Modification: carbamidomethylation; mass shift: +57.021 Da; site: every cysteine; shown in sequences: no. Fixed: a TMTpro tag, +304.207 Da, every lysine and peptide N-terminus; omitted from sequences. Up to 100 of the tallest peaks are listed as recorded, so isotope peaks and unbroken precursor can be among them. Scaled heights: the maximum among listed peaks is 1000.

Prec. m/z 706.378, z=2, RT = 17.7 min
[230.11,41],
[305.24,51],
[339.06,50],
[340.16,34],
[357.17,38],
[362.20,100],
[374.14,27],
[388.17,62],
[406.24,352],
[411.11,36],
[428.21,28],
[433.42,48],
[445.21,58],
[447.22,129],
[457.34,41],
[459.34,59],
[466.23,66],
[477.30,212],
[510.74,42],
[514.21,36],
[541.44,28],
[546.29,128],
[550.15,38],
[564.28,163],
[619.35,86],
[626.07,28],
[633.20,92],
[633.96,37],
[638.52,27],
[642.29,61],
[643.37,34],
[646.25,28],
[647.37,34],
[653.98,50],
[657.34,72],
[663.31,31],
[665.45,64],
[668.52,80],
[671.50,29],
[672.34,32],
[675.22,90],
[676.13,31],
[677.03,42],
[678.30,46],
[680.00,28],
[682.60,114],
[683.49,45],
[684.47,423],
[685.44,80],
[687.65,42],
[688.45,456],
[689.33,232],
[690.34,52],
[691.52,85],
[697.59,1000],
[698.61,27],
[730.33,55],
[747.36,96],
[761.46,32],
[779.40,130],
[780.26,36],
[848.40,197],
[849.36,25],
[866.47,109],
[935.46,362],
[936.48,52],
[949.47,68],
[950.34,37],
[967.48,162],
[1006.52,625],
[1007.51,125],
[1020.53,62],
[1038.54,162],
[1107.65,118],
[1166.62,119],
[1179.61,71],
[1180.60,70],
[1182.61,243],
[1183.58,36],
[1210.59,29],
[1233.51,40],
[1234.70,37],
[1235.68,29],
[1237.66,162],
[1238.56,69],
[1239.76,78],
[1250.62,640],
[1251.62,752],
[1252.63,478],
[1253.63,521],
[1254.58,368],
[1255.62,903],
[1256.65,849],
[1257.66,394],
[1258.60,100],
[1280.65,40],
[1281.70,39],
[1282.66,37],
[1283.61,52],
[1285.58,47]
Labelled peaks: y3-NH3 (357.17) | b1 (406.24) | y4-NH3 (428.21) | y4 (445.21) | b2 (477.30) | y5 or b3-H2O (546.29) | b3 (564.28) | y6 (633.20) | b4-H2O (647.37) | b4 (665.45) | prec-H2O 2+ (697.59) | y7-NH3 (730.33) | y7 (747.36) | b5-H2O (761.46) | b5 (779.40) | b5 isotope (780.26) | y8 (848.40) | b6 (866.47) | y9 (935.46) | y9 isotope (936.48) | b7-H2O (949.47) | b7-H2O isotope (950.34) | b7 (967.48) | y10 (1006.52) | y10 isotope (1007.51) | b8-H2O (1020.53) | b8 (1038.54) | b9 (1166.62) | b10 (1237.66) | b10 isotope (1238.56)
Best match: TASTNSTAQAR (99%)
Mods: only the fixed ones; Molecular formula: C50[13C]7H99N17[15N]2O22; Calculated monoisotopic mass: 1410.7388 Da; Share of listed intensity explained: 34%; Backbone bonds with an ion: 10 of 10; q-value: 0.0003; Organism: Rattus norvegicus; Observed mass: 1410.741 Da; Order taken from the database: none

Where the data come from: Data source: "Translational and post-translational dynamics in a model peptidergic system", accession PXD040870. The biological source of the sample is Rattus norvegicus. Sample conditions: strain: Sprague Dawley; material: supraoptic nucleus (neuronal cell bodies); group: treatments mixed within TMT plex: control and 48 h water deprivation; fraction: 13. Protein digestion was performed with trypsin. The instrument was Orbitrap Fusion Lumos, and the fragmentation method was CID. Fragment masses are of low resolution, good to about 0.5 m/z.